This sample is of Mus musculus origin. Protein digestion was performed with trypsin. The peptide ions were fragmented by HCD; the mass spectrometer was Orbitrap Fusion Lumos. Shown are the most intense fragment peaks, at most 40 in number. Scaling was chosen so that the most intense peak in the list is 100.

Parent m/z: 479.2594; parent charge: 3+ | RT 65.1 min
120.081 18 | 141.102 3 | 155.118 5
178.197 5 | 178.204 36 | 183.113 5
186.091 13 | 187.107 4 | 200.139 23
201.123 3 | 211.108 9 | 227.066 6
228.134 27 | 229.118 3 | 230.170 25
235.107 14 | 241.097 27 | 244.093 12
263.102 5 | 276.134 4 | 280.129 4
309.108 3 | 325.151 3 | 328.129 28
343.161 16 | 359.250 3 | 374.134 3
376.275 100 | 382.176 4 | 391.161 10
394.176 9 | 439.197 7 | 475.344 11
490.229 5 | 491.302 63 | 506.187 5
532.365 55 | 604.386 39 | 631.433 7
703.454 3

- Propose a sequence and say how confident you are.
  - NLDFQDVLDK(tmt), probability 99%

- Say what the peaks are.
  120.081 = Imm-F | 200.139 = a2 | 201.123 = int(LD-28) | 211.108 = b2-17 | 228.134 = b2 | 229.118 = int(LD) | 230.170 = cleaved tag | 235.107 = int(DF-28) | 244.093 = int(QD) | 263.102 = int(DF) | 276.134 = int(FQ) | 325.151 = b3-18 | 343.161 = b3 | 359.250 = y1-17 | 376.275 = y1 | 391.161 = int(DFQ) | 490.229 = b4 | 491.302 = y2 | 506.187 = int(DFQD) | 604.386 = y3 | 703.454 = y4

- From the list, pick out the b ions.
  b2, b3 and b4.